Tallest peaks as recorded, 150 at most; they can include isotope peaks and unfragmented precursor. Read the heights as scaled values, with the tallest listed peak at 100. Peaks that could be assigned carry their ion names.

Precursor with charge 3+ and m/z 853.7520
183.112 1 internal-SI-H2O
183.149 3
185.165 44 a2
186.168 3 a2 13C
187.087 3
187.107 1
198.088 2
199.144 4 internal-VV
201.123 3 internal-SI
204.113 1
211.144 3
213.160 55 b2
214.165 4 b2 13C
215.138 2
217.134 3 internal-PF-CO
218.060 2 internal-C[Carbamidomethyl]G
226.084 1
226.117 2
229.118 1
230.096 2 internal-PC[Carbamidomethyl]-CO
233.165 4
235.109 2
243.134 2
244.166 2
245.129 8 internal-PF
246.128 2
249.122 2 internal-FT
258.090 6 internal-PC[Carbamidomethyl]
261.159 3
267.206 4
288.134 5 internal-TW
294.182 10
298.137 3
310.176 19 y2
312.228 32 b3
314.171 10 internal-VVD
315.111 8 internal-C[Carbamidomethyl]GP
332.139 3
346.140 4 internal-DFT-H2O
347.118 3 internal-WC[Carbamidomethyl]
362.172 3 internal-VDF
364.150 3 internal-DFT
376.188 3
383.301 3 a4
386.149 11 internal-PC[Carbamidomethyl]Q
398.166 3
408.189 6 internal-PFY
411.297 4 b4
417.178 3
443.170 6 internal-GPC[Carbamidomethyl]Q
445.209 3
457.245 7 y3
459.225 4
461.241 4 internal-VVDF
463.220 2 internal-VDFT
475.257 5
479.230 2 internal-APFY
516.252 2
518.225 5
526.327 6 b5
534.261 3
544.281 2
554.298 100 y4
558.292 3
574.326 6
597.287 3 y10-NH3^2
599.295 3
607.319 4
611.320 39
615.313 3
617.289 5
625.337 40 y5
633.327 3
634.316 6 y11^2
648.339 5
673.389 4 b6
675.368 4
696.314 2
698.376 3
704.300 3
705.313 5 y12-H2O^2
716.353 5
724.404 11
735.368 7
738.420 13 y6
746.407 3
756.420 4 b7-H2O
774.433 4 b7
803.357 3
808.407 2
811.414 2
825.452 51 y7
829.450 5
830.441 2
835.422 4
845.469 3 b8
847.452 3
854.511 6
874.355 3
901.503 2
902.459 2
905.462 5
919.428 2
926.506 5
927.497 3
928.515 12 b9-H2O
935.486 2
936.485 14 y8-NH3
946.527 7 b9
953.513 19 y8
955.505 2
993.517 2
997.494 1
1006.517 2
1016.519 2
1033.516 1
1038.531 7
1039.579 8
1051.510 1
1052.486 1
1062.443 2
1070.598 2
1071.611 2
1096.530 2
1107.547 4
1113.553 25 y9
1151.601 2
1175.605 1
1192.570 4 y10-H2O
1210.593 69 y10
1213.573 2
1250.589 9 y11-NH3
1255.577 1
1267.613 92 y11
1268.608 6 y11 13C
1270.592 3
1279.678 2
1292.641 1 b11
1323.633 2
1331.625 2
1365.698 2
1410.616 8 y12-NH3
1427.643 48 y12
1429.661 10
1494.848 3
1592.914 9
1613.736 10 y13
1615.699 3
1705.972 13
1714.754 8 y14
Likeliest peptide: LVVVDFTATWC[Carbamidomethyl]GPC[Carbamidomethyl]QSIAPFYK [85%] or LVVVDFTATWC[Carbamidomethyl]GPC[Carbamidomethyl]QTIGPYFK [10%]
The evidence is split between these peptides.
Monoisotopic mass: 2558.2338 Da; Cleavages seen: 19 of 21; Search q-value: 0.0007; Organism: Danio rerio; Observed mass: 2558.234 Da; Residues the ladder does not order: L1-V2, Y21-K22

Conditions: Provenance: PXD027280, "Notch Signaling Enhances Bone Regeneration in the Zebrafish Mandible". Material from Danio rerio was analysed. Experimental condition: material: regenerating mandible tissue. The digest was prepared with trypsin. These spectra were measured on Q Exactive HF. Fragment peaks have been charge-reduced to 1+ wherever their charge could be determined.